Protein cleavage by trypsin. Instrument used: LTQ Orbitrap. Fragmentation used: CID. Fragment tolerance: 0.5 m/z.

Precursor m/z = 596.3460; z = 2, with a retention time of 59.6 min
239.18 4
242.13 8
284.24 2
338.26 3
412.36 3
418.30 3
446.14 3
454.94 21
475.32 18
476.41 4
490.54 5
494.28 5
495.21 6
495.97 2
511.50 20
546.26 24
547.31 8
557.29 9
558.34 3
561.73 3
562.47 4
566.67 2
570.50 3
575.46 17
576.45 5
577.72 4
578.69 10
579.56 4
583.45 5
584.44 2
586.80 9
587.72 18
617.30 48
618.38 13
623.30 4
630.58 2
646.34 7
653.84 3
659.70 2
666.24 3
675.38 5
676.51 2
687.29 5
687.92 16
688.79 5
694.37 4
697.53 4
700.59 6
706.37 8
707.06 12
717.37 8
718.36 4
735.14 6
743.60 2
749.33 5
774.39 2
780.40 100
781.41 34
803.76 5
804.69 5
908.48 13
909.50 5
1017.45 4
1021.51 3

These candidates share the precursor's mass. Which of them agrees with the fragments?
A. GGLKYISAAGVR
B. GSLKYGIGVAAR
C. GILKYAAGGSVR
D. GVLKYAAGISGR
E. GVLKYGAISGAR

(C)
Matched b and y ions per candidate: 2 for A, 2 for B, 16 for C, 2 for D and 3 for E.

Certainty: firm
Interpreted peaks: 780.40 y8+, 617.30 y7+, 781.41 y8+ iso1, 546.26 y6+, 454.94 y9++, 511.50 y10++, 475.32 y5+, 575.46 b5+, 908.48 y9+, 618.38 y7+ iso1, 557.29 b5-H2O+, 717.37 b7+, 646.34 b6+, 576.45 b5+ iso1, 909.50 y9+ iso1, 718.36 b7+ iso1, 476.41 y5+ iso1, 418.30 y4+, 1021.51 y10+, 412.36 b4+, 284.24 b3+, 774.39 b8+